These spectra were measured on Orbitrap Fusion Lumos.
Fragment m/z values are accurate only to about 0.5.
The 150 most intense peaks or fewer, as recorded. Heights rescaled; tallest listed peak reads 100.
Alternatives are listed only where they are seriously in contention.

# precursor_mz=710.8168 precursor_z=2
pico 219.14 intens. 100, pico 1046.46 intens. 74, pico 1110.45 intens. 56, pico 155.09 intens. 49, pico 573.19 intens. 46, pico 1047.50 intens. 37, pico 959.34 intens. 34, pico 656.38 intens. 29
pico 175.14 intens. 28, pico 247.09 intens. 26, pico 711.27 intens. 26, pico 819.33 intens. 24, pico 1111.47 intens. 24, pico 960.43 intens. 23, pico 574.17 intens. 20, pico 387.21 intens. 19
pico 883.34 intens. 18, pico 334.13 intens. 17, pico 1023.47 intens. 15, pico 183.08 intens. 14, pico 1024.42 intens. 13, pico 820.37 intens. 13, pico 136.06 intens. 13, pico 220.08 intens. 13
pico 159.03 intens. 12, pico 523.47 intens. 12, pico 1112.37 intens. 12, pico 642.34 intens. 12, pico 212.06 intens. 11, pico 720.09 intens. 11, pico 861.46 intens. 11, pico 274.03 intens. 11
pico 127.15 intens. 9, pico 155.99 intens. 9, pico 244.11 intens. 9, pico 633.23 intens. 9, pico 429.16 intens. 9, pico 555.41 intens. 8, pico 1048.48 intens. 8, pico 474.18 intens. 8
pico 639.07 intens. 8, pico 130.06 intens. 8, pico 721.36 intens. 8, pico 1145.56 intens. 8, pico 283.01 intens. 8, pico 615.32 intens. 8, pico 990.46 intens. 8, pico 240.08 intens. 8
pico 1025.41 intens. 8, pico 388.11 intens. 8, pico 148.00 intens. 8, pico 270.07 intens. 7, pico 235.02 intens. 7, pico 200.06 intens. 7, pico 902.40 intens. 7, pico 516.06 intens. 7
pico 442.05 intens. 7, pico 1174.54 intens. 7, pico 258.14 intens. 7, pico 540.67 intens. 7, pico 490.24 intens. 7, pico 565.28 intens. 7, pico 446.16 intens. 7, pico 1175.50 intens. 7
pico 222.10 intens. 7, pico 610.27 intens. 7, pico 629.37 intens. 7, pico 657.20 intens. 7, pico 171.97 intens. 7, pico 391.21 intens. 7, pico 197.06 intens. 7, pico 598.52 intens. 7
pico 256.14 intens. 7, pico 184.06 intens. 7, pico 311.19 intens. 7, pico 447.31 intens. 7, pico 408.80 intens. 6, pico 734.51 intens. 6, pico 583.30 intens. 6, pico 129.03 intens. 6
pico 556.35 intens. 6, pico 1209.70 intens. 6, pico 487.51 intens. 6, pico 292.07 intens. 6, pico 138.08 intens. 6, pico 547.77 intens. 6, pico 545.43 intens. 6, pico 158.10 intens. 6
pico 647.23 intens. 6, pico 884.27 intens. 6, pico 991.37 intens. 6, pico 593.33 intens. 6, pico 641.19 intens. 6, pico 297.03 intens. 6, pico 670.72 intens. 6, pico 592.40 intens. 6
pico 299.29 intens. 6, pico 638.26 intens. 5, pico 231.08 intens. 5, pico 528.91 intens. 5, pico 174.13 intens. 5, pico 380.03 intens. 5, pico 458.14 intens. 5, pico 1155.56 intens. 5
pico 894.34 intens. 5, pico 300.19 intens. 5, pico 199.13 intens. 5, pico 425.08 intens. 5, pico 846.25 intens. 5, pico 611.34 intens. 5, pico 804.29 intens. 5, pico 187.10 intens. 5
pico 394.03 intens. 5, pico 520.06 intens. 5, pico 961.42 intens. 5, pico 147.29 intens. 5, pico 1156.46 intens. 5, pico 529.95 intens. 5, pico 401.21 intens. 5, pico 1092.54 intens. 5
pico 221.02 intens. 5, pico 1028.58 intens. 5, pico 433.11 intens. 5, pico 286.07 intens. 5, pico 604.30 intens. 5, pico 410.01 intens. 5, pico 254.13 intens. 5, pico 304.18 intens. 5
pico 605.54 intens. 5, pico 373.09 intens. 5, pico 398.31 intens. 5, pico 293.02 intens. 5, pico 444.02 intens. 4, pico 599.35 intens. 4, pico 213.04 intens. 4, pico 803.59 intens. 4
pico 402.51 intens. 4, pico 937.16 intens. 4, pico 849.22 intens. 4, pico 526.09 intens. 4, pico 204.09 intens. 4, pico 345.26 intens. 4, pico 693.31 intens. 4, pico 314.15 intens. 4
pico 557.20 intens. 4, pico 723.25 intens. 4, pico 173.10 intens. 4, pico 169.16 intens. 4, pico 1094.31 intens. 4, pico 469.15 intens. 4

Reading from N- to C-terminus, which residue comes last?
R (arginine).

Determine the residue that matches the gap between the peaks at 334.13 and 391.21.
A gap of 57.08 fits glycine (G), residue mass 57.02.

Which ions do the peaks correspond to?
y1 +R: 175.14
y2 +V: 274.03
y3 +L: 387.21
y5 +GE: 573.19
y7 +YM[+15.9949]: 883.34
y10 +SGM[+15.9949]: 1174.54
b2 +M[+15.9949]V: 247.09
b3 +S: 334.13
b4 +G: 391.21
y1-NH3: 158.10
y2-H2O: 256.14
b4-H2O: 373.09
b5-H2O: 520.06
a2: 219.14
imm Y: 136.06
y5 13C: 574.17
y7 13C: 884.27

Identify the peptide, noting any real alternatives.
- M[+15.9949]VSGM[+15.9949]YM[+15.9949]GELVR [0.99]